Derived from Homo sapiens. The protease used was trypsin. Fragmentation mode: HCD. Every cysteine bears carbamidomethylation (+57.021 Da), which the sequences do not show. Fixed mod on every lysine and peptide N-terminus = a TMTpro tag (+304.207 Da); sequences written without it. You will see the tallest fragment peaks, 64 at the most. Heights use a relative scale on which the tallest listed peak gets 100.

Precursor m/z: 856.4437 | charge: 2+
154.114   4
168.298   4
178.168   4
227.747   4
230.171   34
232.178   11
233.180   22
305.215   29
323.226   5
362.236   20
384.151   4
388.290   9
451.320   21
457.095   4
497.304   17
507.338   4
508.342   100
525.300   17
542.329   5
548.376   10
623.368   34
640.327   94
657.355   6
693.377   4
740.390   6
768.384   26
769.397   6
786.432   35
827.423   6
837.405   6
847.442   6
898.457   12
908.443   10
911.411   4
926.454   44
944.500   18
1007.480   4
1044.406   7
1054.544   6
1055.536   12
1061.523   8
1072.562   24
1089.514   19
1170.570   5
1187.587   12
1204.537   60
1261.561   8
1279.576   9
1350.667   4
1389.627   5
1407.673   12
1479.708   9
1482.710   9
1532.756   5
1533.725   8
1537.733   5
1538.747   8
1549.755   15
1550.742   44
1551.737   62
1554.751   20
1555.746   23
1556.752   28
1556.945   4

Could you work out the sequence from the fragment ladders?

Neutral mass 1710.873 Da (precursor m/z 856.4437, 2+).

With water plus a proton (19.018) as the starting point, the y ladder from the C-terminus reads:
y1 451.320: +432.302 = K(+304.21)
y2 508.342: +57.022 = G
y3 623.368: +115.026 = D
y4 786.432: +163.064 = Y
y6 944.500: +158.068 = a gap consistent with A + S, or G + T
y7 1072.562: +128.062 = Q
y8 1187.587: +115.025 = D
Taking the last y ion from MH+ leaves 524.29 = a gap consistent with G + Y, after taking off the terminal +304.21

b-ion series, N-terminus onward, starting at 1.007 (a proton):
b1 362.236: +361.229 = G with the terminal +304.21
b2 525.300: +163.064 = Y
b3 640.327: +115.027 = D
b4 768.384: +128.057 = Q
b6 926.454: +158.070 = a gap consistent with A + S, or G + T
b7 1089.514: +163.060 = Y
b8 1204.537: +115.023 = D
b9 1261.561: +57.024 = G
From the end of the b ladder to the whole peptide (MH+, less water): 432.31 = K(+304.21)

Sequence with mass gaps: GYDQ<158.070>YDGK.

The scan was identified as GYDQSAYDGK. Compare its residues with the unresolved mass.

158.070 Da is SA, whose residues add up to 158.069.
Peptide mass: 1710.871 Da (calculated).

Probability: 99%
Ions assigned:
451.320 y_1
508.342 y_2
623.368 y_3
786.432 y_4
944.500 y_6
1072.562 y_7
1187.587 y_8
362.236 b_1
525.300 b_2
640.327 b_3
768.384 b_4
926.454 b_6
1089.514 b_7
1204.537 b_8
1261.561 b_9
1054.544 y_7-18
1055.536 y_7-17
1170.570 y_8-17
837.405 b_5-18
908.443 b_6-18
497.304 a_2
740.390 a_4
898.457 a_6
1061.523 a_7
847.442 prec-18^2
305.215 tag ion